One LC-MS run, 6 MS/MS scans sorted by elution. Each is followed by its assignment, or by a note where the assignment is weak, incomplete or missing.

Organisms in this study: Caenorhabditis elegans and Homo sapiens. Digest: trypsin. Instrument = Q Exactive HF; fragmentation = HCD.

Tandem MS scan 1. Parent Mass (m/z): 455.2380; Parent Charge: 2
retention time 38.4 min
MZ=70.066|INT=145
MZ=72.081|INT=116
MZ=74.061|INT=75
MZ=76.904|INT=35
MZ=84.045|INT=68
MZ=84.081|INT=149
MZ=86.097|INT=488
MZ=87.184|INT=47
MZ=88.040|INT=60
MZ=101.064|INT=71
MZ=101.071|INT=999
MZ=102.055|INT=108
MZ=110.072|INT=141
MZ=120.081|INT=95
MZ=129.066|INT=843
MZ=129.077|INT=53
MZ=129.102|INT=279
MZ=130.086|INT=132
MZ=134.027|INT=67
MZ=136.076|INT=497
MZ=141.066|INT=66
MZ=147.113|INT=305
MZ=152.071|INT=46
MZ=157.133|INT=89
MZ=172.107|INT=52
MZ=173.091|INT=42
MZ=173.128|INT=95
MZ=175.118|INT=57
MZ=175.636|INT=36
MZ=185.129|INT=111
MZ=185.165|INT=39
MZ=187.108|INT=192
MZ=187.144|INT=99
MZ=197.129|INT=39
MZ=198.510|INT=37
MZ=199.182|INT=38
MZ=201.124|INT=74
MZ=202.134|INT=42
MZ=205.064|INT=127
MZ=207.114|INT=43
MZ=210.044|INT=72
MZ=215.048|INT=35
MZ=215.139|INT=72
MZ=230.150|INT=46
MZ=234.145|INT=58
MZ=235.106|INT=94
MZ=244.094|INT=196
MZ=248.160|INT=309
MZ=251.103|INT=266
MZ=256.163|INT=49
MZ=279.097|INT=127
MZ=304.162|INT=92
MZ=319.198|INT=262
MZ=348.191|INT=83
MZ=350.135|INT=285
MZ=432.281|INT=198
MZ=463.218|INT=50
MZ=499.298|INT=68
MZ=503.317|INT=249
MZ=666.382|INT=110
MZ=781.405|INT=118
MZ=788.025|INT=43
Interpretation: GADYALATK (99%)
Peaks accounted for:
MZ=70.066|INT=145 = ?
MZ=72.081|INT=116 = ?
MZ=74.061|INT=75 = imm T
MZ=76.904|INT=35 = ?
MZ=84.045|INT=68 = ?
MZ=84.081|INT=149 = imm K-17
MZ=86.097|INT=488 = imm L/I
MZ=87.184|INT=47 = ?
MZ=88.040|INT=60 = imm D
MZ=101.064|INT=71 = ?
MZ=101.071|INT=999 = a2
MZ=102.055|INT=108 = ?
MZ=110.072|INT=141 = ?
MZ=120.081|INT=95 = ?
MZ=129.066|INT=843 = b2
MZ=129.077|INT=53 = ?
MZ=129.102|INT=279 = y1-18
MZ=130.086|INT=132 = y1-17
MZ=134.027|INT=67 = ?
MZ=136.076|INT=497 = imm Y
MZ=141.066|INT=66 = ?
MZ=147.113|INT=305 = y1
MZ=152.071|INT=46 = ?
MZ=157.133|INT=89 = internal-AL-28
MZ=172.107|INT=52 = ?
MZ=173.091|INT=42 = internal-AT
MZ=173.128|INT=95 = ?
MZ=175.118|INT=57 = ?
MZ=175.636|INT=36 = ?
MZ=185.129|INT=111 = internal-AL
MZ=185.165|INT=39 = ?
MZ=187.108|INT=192 = ?
MZ=187.144|INT=99 = ?
MZ=197.129|INT=39 = ?
MZ=198.510|INT=37 = ?
MZ=199.182|INT=38 = ?
MZ=201.124|INT=74 = ?
MZ=202.134|INT=42 = ?
MZ=205.064|INT=127 = ?
MZ=207.114|INT=43 = internal-YA-28
MZ=210.044|INT=72 = ?
MZ=215.048|INT=35 = ?
MZ=215.139|INT=72 = ?
MZ=230.150|INT=46 = y2-18
MZ=234.145|INT=58 = ?
MZ=235.106|INT=94 = internal-YA
MZ=244.094|INT=196 = b3
MZ=248.160|INT=309 = y2
MZ=251.103|INT=266 = internal-DY-28
MZ=256.163|INT=49 = ?
MZ=279.097|INT=127 = internal-DY
MZ=304.162|INT=92 = ?
MZ=319.198|INT=262 = y3
MZ=348.191|INT=83 = internal-YAL
MZ=350.135|INT=285 = internal-ADY
MZ=432.281|INT=198 = y4
MZ=463.218|INT=50 = internal-DYAL
MZ=499.298|INT=68 = ?
MZ=503.317|INT=249 = y5
MZ=666.382|INT=110 = y6
MZ=781.405|INT=118 = y7
MZ=788.025|INT=43 = ?

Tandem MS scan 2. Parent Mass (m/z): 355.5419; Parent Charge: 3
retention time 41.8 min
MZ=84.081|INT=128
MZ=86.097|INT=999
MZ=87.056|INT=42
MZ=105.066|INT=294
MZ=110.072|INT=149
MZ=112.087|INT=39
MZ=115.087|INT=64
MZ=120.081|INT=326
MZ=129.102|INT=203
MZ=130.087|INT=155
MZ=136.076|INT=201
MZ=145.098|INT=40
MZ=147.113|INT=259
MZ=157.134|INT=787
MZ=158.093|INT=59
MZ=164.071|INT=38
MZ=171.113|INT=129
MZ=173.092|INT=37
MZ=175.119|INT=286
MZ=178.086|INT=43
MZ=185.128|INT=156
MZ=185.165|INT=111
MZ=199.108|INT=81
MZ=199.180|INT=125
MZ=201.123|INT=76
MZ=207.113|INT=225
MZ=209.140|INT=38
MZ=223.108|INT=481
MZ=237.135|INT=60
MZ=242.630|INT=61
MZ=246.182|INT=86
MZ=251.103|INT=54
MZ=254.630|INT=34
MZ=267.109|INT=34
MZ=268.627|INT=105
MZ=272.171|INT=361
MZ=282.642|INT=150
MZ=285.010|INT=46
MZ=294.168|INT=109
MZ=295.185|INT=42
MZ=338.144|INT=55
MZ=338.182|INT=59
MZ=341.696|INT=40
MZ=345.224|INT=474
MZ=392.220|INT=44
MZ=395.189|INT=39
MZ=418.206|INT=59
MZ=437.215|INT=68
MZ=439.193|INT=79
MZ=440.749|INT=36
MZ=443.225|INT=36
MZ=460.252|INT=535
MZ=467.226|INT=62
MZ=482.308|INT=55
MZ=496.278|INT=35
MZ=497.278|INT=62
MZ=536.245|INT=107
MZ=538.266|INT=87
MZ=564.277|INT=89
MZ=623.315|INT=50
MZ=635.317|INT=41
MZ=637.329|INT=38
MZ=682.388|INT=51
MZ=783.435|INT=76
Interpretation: ALPTAEHVVK (85%)
Peaks accounted for:
MZ=84.081|INT=128 = imm K-17
MZ=86.097|INT=999 = imm L/I
MZ=87.056|INT=42 = ?
MZ=105.066|INT=294 = ?
MZ=110.072|INT=149 = imm H
MZ=112.087|INT=39 = ?
MZ=115.087|INT=64 = ?
MZ=120.081|INT=326 = ?
MZ=129.102|INT=203 = y1-18
MZ=130.087|INT=155 = y1-17
MZ=136.076|INT=201 = ?
MZ=145.098|INT=40 = ?
MZ=147.113|INT=259 = y1
MZ=157.134|INT=787 = a2
MZ=158.093|INT=59 = ?
MZ=164.071|INT=38 = ?
MZ=171.113|INT=129 = ?
MZ=173.092|INT=37 = ?
MZ=175.119|INT=286 = ?
MZ=178.086|INT=43 = ?
MZ=185.128|INT=156 = b2
MZ=185.165|INT=111 = ?
MZ=199.108|INT=81 = ?
MZ=199.180|INT=125 = ?
MZ=201.123|INT=76 = ?
MZ=207.113|INT=225 = ?
MZ=209.140|INT=38 = ?
MZ=223.108|INT=481 = ?
MZ=237.135|INT=60 = ?
MZ=242.630|INT=61 = ?
MZ=246.182|INT=86 = y2
MZ=251.103|INT=54 = ?
MZ=254.630|INT=34 = ?
MZ=267.109|INT=34 = ?
MZ=268.627|INT=105 = ?
MZ=272.171|INT=361 = ?
MZ=282.642|INT=150 = ?
MZ=285.010|INT=46 = ?
MZ=294.168|INT=109 = y8^3
MZ=295.185|INT=42 = ?
MZ=338.144|INT=55 = internal-AEH
MZ=338.182|INT=59 = ?
MZ=341.696|INT=40 = y6^2
MZ=345.224|INT=474 = ?
MZ=392.220|INT=44 = y7^2
MZ=395.189|INT=39 = ?
MZ=418.206|INT=59 = ?
MZ=437.215|INT=68 = internal-AEHV
MZ=439.193|INT=79 = internal-TAEH
MZ=440.749|INT=36 = y8^2
MZ=443.225|INT=36 = ?
MZ=460.252|INT=535 = ?
MZ=467.226|INT=62 = ?
MZ=482.308|INT=55 = y4
MZ=496.278|INT=35 = ?
MZ=497.278|INT=62 = ?
MZ=536.245|INT=107 = internal-PTAEH
MZ=538.266|INT=87 = ?
MZ=564.277|INT=89 = ?
MZ=623.315|INT=50 = ?
MZ=635.317|INT=41 = internal-PTAEHV
MZ=637.329|INT=38 = ?
MZ=682.388|INT=51 = y6
MZ=783.435|INT=76 = y7

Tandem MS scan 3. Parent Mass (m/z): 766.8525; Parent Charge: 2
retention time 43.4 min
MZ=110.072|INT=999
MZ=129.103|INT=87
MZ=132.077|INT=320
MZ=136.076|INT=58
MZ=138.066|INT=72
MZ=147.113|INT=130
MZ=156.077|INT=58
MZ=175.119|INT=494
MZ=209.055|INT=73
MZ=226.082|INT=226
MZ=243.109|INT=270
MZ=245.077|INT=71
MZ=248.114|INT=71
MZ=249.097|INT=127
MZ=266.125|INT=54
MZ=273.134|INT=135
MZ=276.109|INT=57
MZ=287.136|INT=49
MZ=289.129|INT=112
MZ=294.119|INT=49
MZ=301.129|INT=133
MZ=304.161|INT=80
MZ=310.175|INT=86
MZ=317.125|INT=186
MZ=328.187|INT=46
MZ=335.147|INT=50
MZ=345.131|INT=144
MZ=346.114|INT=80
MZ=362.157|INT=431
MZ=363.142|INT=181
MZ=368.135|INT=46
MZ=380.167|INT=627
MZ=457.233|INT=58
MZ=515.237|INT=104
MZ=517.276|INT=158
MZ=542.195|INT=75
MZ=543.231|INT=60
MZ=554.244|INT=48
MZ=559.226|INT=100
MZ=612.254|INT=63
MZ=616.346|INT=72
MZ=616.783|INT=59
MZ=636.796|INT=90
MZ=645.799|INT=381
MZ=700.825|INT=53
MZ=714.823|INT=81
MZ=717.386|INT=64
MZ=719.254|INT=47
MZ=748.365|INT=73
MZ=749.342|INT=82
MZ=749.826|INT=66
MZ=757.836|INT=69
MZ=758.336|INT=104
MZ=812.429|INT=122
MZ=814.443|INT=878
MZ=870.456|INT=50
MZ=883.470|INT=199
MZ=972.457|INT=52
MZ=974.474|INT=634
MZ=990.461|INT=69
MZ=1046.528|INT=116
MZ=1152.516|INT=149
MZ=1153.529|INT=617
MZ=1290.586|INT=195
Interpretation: unknown

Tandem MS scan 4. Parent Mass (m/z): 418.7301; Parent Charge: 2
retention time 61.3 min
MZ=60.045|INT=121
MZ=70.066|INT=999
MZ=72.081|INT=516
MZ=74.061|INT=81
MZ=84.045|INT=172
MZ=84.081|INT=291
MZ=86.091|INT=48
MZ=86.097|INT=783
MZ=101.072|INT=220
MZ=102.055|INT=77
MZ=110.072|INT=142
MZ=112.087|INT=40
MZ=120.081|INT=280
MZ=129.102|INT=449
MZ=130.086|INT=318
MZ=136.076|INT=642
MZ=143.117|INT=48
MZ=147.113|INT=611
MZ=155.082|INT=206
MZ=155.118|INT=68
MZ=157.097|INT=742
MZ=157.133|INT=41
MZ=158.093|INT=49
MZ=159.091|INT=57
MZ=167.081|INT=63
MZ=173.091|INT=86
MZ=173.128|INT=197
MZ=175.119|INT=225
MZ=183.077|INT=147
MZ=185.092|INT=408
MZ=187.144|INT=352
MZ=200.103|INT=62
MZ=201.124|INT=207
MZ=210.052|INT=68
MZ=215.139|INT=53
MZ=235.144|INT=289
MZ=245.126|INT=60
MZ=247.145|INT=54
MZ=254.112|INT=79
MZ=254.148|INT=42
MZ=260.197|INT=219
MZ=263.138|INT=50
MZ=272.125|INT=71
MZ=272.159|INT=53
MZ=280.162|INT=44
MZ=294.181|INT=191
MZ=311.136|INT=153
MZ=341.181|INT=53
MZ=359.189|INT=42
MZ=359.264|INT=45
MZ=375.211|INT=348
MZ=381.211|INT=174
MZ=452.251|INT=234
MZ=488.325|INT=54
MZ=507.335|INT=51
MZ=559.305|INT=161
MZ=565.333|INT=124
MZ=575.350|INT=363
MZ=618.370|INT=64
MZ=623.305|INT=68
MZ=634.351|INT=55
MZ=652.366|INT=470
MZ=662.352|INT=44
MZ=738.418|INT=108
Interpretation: SPSLASFK (99%)
Peaks accounted for:
MZ=60.045|INT=121 = a1
MZ=70.066|INT=999 = imm P
MZ=72.081|INT=516 = ?
MZ=74.061|INT=81 = ?
MZ=84.045|INT=172 = ?
MZ=84.081|INT=291 = imm K-17
MZ=86.091|INT=48 = ?
MZ=86.097|INT=783 = imm L/I
MZ=101.072|INT=220 = ?
MZ=102.055|INT=77 = ?
MZ=110.072|INT=142 = ?
MZ=112.087|INT=40 = ?
MZ=120.081|INT=280 = imm F
MZ=129.102|INT=449 = y1-18
MZ=130.086|INT=318 = y1-17
MZ=136.076|INT=642 = ?
MZ=143.117|INT=48 = ?
MZ=147.113|INT=611 = y1
MZ=155.082|INT=206 = ?
MZ=155.118|INT=68 = ?
MZ=157.097|INT=742 = a2
MZ=157.133|INT=41 = ?
MZ=158.093|INT=49 = ?
MZ=159.091|INT=57 = ?
MZ=167.081|INT=63 = b2-18
MZ=173.091|INT=86 = ?
MZ=173.128|INT=197 = internal-SL-28
MZ=175.119|INT=225 = ?
MZ=183.077|INT=147 = ?
MZ=185.092|INT=408 = b2
MZ=187.144|INT=352 = ?
MZ=200.103|INT=62 = ?
MZ=201.124|INT=207 = internal-SL
MZ=210.052|INT=68 = ?
MZ=215.139|INT=53 = ?
MZ=235.144|INT=289 = ?
MZ=245.126|INT=60 = ?
MZ=247.145|INT=54 = ?
MZ=254.112|INT=79 = b3-18
MZ=254.148|INT=42 = internal-SLA-18
MZ=260.197|INT=219 = ?
MZ=263.138|INT=50 = ?
MZ=272.125|INT=71 = b3
MZ=272.159|INT=53 = internal-SLA
MZ=280.162|INT=44 = ?
MZ=294.181|INT=191 = y2
MZ=311.136|INT=153 = ?
MZ=341.181|INT=53 = ?
MZ=359.189|INT=42 = internal-SLAS
MZ=359.264|INT=45 = ?
MZ=375.211|INT=348 = y7^2
MZ=381.211|INT=174 = y3
MZ=452.251|INT=234 = y4
MZ=488.325|INT=54 = ?
MZ=507.335|INT=51 = ?
MZ=559.305|INT=161 = ?
MZ=565.333|INT=124 = y5
MZ=575.350|INT=363 = ?
MZ=618.370|INT=64 = ?
MZ=623.305|INT=68 = ?
MZ=634.351|INT=55 = y6-18
MZ=652.366|INT=470 = y6
MZ=662.352|INT=44 = ?
MZ=738.418|INT=108 = ?

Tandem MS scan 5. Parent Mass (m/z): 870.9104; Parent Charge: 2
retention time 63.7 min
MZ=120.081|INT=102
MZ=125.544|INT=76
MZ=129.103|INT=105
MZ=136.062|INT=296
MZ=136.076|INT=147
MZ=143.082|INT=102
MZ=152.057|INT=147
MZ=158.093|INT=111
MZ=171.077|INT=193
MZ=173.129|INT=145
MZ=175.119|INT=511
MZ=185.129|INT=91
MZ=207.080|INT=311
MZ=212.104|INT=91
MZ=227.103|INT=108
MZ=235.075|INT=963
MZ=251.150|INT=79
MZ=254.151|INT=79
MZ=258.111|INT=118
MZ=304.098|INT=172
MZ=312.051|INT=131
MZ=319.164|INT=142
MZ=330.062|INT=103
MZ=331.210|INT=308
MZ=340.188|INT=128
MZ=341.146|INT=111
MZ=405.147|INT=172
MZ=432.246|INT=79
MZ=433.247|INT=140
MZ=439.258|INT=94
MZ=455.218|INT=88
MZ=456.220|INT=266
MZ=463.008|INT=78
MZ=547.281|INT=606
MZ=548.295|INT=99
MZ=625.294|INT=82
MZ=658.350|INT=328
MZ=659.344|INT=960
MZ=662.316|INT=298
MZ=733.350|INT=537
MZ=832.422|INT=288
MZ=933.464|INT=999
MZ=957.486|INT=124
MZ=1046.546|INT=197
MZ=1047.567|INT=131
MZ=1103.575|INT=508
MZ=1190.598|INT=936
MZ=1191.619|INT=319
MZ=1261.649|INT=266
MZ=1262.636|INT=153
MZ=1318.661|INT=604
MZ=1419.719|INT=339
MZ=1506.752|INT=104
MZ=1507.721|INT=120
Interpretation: M(+15.99)SSTGASGITVADSEGVR (99%)
Peaks accounted for:
MZ=120.081|INT=102 = ?
MZ=125.544|INT=76 = ?
MZ=129.103|INT=105 = ?
MZ=136.062|INT=296 = ?
MZ=136.076|INT=147 = ?
MZ=143.082|INT=102 = ?
MZ=152.057|INT=147 = ?
MZ=158.093|INT=111 = y1-17
MZ=171.077|INT=193 = b2-64
MZ=173.129|INT=145 = ?
MZ=175.119|INT=511 = y1
MZ=185.129|INT=91 = ?
MZ=207.080|INT=311 = a2
MZ=212.104|INT=91 = ?
MZ=227.103|INT=108 = ?
MZ=235.075|INT=963 = b2
MZ=251.150|INT=79 = ?
MZ=254.151|INT=79 = ?
MZ=258.111|INT=118 = b3-64
MZ=304.098|INT=172 = b3-18
MZ=312.051|INT=131 = ?
MZ=319.164|INT=142 = ?
MZ=330.062|INT=103 = ?
MZ=331.210|INT=308 = y3
MZ=340.188|INT=128 = ?
MZ=341.146|INT=111 = ?
MZ=405.147|INT=172 = b4-18
MZ=432.246|INT=79 = ?
MZ=433.247|INT=140 = ?
MZ=439.258|INT=94 = ?
MZ=455.218|INT=88 = ?
MZ=456.220|INT=266 = ?
MZ=463.008|INT=78 = ?
MZ=547.281|INT=606 = y5
MZ=548.295|INT=99 = ?
MZ=625.294|INT=82 = ?
MZ=658.350|INT=328 = ?
MZ=659.344|INT=960 = ?
MZ=662.316|INT=298 = y6
MZ=733.350|INT=537 = y7
MZ=832.422|INT=288 = y8
MZ=933.464|INT=999 = y9
MZ=957.486|INT=124 = ?
MZ=1046.546|INT=197 = y10
MZ=1047.567|INT=131 = ?
MZ=1103.575|INT=508 = y11
MZ=1190.598|INT=936 = y12
MZ=1191.619|INT=319 = ?
MZ=1261.649|INT=266 = y13
MZ=1262.636|INT=153 = ?
MZ=1318.661|INT=604 = y14
MZ=1419.719|INT=339 = y15
MZ=1506.752|INT=104 = y16
MZ=1507.721|INT=120 = ?

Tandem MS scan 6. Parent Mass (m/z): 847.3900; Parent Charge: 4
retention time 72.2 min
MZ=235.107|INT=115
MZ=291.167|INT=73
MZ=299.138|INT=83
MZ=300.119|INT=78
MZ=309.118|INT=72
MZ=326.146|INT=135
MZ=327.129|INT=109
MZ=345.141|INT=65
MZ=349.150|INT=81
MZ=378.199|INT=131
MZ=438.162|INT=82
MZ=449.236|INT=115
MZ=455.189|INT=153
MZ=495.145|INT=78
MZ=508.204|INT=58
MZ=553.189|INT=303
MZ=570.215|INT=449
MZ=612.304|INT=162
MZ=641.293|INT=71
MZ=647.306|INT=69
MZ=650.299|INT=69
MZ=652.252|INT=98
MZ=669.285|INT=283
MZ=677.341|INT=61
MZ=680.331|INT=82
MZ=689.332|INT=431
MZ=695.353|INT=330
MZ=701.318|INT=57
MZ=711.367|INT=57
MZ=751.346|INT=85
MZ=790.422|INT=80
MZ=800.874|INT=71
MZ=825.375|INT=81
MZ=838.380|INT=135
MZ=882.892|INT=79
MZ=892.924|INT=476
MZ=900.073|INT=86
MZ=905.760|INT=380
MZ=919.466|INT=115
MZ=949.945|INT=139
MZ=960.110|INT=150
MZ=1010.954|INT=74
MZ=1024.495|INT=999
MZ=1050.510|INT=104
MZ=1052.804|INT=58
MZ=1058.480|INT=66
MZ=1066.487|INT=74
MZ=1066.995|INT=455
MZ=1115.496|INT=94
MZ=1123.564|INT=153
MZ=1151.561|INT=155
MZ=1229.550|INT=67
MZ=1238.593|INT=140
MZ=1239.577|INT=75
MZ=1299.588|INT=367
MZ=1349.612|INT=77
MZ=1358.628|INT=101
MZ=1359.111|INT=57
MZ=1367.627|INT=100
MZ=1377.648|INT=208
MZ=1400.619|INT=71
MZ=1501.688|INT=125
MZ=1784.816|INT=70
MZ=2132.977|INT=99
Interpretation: GATDYYPEQHRPQQQYGHYDQQPPYRY with an M+1 precursor (60%)
Peaks accounted for:
MZ=235.107|INT=115 = ?
MZ=291.167|INT=73 = ?
MZ=299.138|INT=83 = ?
MZ=300.119|INT=78 = ?
MZ=309.118|INT=72 = ?
MZ=326.146|INT=135 = ?
MZ=327.129|INT=109 = b4-18
MZ=345.141|INT=65 = b4
MZ=349.150|INT=81 = ?
MZ=378.199|INT=131 = ?
MZ=438.162|INT=82 = ?
MZ=449.236|INT=115 = ?
MZ=455.189|INT=153 = ?
MZ=495.145|INT=78 = ?
MZ=508.204|INT=58 = b5
MZ=553.189|INT=303 = ?
MZ=570.215|INT=449 = ?
MZ=612.304|INT=162 = ?
MZ=641.293|INT=71 = ?
MZ=647.306|INT=69 = ?
MZ=650.299|INT=69 = ?
MZ=652.252|INT=98 = ?
MZ=669.285|INT=283 = ?
MZ=677.341|INT=61 = ?
MZ=680.331|INT=82 = ?
MZ=689.332|INT=431 = ?
MZ=695.353|INT=330 = y5
MZ=701.318|INT=57 = ?
MZ=711.367|INT=57 = ?
MZ=751.346|INT=85 = ?
MZ=790.422|INT=80 = ?
MZ=800.874|INT=71 = ?
MZ=825.375|INT=81 = ?
MZ=838.380|INT=135 = ?
MZ=882.892|INT=79 = ?
MZ=892.924|INT=476 = ?
MZ=900.073|INT=86 = ?
MZ=905.760|INT=380 = y21^3
MZ=919.466|INT=115 = ?
MZ=949.945|INT=139 = ?
MZ=960.110|INT=150 = y22^3
MZ=1010.954|INT=74 = ?
MZ=1024.495|INT=999 = ?
MZ=1050.510|INT=104 = ?
MZ=1052.804|INT=58 = y24^3
MZ=1058.480|INT=66 = ?
MZ=1066.487|INT=74 = y8
MZ=1066.995|INT=455 = ?
MZ=1115.496|INT=94 = ?
MZ=1123.564|INT=153 = ?
MZ=1151.561|INT=155 = ?
MZ=1229.550|INT=67 = y9
MZ=1238.593|INT=140 = ?
MZ=1239.577|INT=75 = ?
MZ=1299.588|INT=367 = ?
MZ=1349.612|INT=77 = ?
MZ=1358.628|INT=101 = ?
MZ=1359.111|INT=57 = ?
MZ=1367.627|INT=100 = ?
MZ=1377.648|INT=208 = ?
MZ=1400.619|INT=71 = ?
MZ=1501.688|INT=125 = ?
MZ=1784.816|INT=70 = ?
MZ=2132.977|INT=99 = ?